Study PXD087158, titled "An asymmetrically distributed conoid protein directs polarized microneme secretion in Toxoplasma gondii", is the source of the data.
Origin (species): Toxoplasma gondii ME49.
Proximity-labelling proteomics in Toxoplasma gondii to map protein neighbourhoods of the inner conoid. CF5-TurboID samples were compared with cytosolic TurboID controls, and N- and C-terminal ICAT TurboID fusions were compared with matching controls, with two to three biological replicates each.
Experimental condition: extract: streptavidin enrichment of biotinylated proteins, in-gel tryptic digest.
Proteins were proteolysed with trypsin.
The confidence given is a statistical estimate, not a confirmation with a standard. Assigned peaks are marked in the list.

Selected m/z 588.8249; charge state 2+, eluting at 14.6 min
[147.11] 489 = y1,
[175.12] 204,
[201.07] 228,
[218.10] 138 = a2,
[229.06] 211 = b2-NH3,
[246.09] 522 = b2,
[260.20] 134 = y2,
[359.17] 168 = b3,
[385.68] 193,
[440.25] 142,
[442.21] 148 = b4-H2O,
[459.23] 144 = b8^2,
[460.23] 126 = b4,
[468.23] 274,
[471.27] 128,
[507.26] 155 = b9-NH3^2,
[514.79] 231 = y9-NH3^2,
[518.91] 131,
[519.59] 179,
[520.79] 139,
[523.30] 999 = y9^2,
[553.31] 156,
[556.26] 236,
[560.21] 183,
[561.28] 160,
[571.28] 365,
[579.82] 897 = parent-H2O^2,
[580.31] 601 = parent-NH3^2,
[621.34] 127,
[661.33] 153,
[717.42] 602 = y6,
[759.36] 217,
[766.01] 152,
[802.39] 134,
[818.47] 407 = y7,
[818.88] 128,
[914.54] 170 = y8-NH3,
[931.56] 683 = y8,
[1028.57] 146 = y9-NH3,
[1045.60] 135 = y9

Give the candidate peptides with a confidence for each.
MNLTNKNTLK [confident]